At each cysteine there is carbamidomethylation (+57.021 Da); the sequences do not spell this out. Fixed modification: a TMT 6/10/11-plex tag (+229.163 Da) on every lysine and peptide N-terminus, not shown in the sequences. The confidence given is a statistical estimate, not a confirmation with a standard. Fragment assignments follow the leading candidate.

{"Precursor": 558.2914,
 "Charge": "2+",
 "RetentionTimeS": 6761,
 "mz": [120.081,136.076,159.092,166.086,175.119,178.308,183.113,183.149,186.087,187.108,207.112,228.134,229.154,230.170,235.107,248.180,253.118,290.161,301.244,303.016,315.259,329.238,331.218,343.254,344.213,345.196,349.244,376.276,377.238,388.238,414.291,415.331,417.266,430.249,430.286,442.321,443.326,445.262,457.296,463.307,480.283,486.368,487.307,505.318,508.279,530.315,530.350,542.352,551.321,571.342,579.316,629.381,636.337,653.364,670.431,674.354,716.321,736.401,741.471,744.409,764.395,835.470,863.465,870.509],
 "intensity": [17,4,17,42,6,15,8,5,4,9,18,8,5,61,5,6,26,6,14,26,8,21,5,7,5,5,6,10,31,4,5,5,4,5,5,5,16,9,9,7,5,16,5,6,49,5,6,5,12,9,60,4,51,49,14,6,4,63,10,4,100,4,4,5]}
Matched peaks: y1 at 166.086, y2 at 253.118, b1 at 377.238, b2 at 508.279, b3 at 579.316, b4 at 636.337, b5 at 764.395, b6 at 863.465, y2-H2O at 235.107, a1 at 349.244, a2 at 480.283, a3 at 551.321, a5 at 736.401, a6 at 835.470, internal GQ at 186.087, internal VS at 187.108, internal QV at 228.134, imm F at 120.081, whole tag at 230.170
Plausible peptides: {"FMAGQVSF": "near certain"}
Chemical formula: C49[13C]4H79N10[15N]O13S
Intensity explained: 57%
Backbone bonds with an ion: 7 of 7
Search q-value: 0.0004
From protein: Sulfotransferase 1 family member D1 (Sult1d1, Q3UZZ6)
Residues: 162-169
Precursor neutral mass: 1114.568 Da
Peptide ends: one end was not made by the enzyme

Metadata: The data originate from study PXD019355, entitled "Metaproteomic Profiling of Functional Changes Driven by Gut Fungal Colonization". organism=Mus musculus. The sample: material: jejunal tissue. The protease here was trypsin. Instrument: Orbitrap Fusion Lumos; fragmentation: HCD.